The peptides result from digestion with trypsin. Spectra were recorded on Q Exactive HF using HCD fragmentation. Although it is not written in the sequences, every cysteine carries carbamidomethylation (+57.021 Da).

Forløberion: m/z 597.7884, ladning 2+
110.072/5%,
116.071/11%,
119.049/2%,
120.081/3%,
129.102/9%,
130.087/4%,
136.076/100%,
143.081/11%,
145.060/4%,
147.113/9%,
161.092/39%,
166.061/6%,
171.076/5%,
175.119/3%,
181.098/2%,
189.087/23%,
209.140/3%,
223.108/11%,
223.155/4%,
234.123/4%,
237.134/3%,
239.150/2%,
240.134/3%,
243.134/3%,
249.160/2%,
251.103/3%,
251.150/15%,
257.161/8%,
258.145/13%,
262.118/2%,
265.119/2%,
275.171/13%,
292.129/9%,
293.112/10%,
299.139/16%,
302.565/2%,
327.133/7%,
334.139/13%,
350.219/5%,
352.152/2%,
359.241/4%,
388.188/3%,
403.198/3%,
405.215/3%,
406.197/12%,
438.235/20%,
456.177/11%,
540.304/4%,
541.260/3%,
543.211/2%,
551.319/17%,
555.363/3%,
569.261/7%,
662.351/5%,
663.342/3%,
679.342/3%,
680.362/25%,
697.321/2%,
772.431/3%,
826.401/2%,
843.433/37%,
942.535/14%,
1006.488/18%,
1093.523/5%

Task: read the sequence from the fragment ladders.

Precursor neutral mass is 1193.562 Da (m/z 597.7884, charge state 2+).

y series, C-terminal end first, starting from the mass of water plus a proton (19.018):
y1 147.113: +128.095 = K
y2 275.171: +128.058 = Q
y3 438.235: +163.064 = Y
y4 551.319: +113.084 = L/I
y5 680.362: +129.043 = E
y6 843.433: +163.071 = Y
y7 1006.488: +163.055 = Y
y8 1093.523: +87.035 = S
Intact peptide (MH+) less the final y ion: 101.05 = T

We read the b series from the N-terminus, starting from a proton (1.007):
b2 189.087: +188.080 = a gap (could be G + M, or S + T, in either order)
b3 352.152: +163.065 = Y

The matching peptide is TSYYELYQK; 1193.560 Da is its calculated mass. Note that the steps do not separate L from I.

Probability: 99%
What each peak is: 129.102 (y1-H2O+), 130.087 (y1-NH3+), 136.076 (Imm-Y), 147.113 (y1+), 161.092 (a2+), 171.076 (b2-H2O+), 189.087 (b2+), 223.108 (int SY-CO), 243.134 (int EL), 251.103 (int SY), 257.161 (y2-H2O+), 258.145 (y2-NH3+), 265.119 (int YE-CO), 275.171 (y2+), 292.129 (int YQ), 293.112 (int YE), 299.139 (int YY-CO), 327.133 (int YY), 334.139 (b3-H2O+), 352.152 (b3+), 388.188 (int YEL-H2O), 405.215 (int LYQ), 406.197 (int YEL), 438.235 (y3+), 456.177 (int YYE), 543.211 (int SYYE), 551.319 (y4+), 569.261 (int YYEL), 662.351 (y5-H2O+), 680.362 (y5+), 826.401 (y6-NH3+), 843.433 (y6+), 1006.488 (y7+), 1093.523 (y8+)